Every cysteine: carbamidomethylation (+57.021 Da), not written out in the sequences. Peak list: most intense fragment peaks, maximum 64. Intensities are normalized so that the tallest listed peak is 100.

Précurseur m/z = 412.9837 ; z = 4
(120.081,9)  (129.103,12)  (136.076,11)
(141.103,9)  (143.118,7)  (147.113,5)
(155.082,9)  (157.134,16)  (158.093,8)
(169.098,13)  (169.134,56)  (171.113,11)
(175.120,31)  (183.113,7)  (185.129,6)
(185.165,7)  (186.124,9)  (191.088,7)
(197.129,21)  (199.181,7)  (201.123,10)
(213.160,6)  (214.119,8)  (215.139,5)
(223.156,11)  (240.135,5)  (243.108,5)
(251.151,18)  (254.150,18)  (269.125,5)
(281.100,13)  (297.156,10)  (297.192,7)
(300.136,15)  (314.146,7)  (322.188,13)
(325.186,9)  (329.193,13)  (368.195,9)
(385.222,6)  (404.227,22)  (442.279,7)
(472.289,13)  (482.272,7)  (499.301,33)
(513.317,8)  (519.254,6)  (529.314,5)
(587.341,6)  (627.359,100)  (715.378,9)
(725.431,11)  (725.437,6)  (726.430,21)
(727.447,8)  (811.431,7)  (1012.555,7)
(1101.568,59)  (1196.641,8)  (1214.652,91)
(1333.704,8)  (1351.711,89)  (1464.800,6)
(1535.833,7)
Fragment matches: 175.12: y1 +R; 404.23: y4 +AAS; 519.25: y5 +D; 715.38: y7 +PV; 1101.57: y10 +TER; 1214.65: y11 +L; 1351.71: y12 +H; 1464.80: y13 +L; 1535.83: y14 +A; 185.13: b2 +IA; 158.09: y1-17; 1196.64: y11-18; 1333.70: y12-18; 157.13: a2; 322.19: int(ALH); 482.27: int(ERPV)
Candidate: IALHLTERPVDAASR
Confidence: 99%
Theoretical neutral mass: 1647.9057 Da | Precursor mass error: +0.0 ppm | Intensity explained: 39% | Bond coverage: 9 of 14 | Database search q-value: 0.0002 | Organism: Streptomyces rimosus | Residues the ladder does not order: T6-R8, P9-V10, A12-S14

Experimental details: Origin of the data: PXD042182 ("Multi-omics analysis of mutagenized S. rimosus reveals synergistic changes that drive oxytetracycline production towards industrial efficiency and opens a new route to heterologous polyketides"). The origin of the sample is Streptomyces rimosus subsp. rimosus. Glass-bead lysis in ammonium bicarbonate, trifluoroethanol, DTT/iodoacetamide, trypsin digestion, SepPak cleanup; nanoLC C18 67 min gradient on Q Exactive Plus, data-dependent top 10 HCD; MaxQuant label-free quantification. Cleaved with trypsin. Fragment m/z values are singly charged equivalents where a charge could be assigned, and as recorded otherwise.